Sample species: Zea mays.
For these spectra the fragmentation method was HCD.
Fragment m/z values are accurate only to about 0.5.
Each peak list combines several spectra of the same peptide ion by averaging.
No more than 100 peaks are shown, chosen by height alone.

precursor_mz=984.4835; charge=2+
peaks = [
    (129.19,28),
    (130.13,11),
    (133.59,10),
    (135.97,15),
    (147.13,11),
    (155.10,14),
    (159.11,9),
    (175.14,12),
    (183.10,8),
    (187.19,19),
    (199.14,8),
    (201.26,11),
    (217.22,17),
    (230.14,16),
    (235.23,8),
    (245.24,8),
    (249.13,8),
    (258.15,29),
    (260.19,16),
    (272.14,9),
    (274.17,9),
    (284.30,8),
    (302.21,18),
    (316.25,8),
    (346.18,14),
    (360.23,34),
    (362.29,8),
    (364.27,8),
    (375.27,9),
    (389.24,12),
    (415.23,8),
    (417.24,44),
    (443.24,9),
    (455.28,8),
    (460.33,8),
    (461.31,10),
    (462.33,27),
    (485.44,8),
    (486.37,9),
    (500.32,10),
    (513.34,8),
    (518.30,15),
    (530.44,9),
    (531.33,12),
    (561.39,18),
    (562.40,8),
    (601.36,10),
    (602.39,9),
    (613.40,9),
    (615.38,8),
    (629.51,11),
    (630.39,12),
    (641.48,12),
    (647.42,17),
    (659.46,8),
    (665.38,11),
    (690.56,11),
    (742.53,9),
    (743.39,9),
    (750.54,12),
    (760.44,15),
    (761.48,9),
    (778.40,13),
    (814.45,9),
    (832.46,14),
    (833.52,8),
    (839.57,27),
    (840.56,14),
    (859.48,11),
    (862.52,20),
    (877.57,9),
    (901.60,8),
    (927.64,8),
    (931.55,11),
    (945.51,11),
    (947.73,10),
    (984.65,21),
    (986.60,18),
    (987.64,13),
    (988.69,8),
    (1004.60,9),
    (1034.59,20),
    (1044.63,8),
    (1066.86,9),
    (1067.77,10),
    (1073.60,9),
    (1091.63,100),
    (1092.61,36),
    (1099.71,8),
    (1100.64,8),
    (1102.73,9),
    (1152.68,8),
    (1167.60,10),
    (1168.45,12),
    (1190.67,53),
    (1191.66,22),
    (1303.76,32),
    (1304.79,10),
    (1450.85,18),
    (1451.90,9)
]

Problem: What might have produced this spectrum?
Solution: GPFDTFLVGGDTAEVSDIK 99%

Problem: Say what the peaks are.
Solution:
- 129.19: y1-H2O
- 147.13: y1
- 155.10: b2
- 260.19: y2
- 274.17: a3
- 284.30: b3-H2O
- 302.21: b3
- 375.27: y3
- 389.24: a4
- 417.24: b4
- 462.33: y4
- 500.32: b5-H2O
- 518.30: b5
- 561.39: y5
- 562.40: y5 13C
- 647.42: b6-H2O
- 665.38: b6
- 690.56: y6
- 750.54: a7
- 760.44: b7-H2O
- 761.48: y7
- 778.40: b7
- 859.48: b8-H2O
- 862.52: y8
- 877.57: b8
- 1034.59: y10
- 1073.60: y11-H2O
- 1091.63: y11
- 1092.61: y11 13C
- 1190.67: y12
- 1191.66: y12 13C
- 1303.76: y13
- 1304.79: y13 13C
- 1450.85: y14
- 1451.90: y14 13C

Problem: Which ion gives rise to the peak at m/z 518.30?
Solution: mz=518.30; ion=b5; description=the first 5 residues (GPFDT), charge 1+

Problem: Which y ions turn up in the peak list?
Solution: y1, y2, y3, y4, y5, y6, y7, y8, y10, y11, y12, y13 and y14.

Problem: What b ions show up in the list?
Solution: b2, b3, b4, b5, b6, b7 and b8.